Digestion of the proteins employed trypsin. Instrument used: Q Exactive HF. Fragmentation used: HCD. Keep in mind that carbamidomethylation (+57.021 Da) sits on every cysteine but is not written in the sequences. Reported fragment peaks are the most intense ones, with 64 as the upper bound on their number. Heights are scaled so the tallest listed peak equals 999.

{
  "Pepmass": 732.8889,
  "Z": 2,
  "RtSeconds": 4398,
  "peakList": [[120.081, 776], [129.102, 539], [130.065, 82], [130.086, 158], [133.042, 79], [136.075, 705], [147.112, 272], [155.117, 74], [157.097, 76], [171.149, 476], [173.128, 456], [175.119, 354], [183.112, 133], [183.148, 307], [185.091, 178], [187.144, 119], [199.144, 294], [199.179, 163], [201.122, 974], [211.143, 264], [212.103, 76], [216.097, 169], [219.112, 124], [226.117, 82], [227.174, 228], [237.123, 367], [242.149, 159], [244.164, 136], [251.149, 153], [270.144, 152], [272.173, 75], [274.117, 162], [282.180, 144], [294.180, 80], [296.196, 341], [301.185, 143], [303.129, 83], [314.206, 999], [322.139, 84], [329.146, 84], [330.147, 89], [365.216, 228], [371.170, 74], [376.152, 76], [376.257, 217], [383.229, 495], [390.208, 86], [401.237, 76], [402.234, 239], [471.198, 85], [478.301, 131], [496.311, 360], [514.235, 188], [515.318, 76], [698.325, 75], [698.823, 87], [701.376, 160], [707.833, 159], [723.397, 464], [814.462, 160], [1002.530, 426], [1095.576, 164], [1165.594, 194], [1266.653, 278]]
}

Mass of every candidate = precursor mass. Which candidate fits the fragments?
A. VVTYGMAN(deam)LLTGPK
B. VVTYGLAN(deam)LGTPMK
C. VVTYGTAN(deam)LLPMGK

Candidate A: VVTYGMAN(deam)LLTGPK. Matching the b and y ions to the spectrum gives 10 for A, 5 for B and 5 for C.

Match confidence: good
Fragment matches: 129.102 is y1-H2O | 130.086 is y1-NH3 | 136.075 is imm. Y | 147.112 is y1 | 171.149 is a2 | 199.144 is b2 | 244.164 is y2 | 282.180 is b3-H2O | 301.185 is y3 | 322.139 is internal TYG | 402.234 is y4 | 515.318 is y5 | 814.462 is y8 | 1002.530 is y10 | 1165.594 is y11 | 1266.653 is y12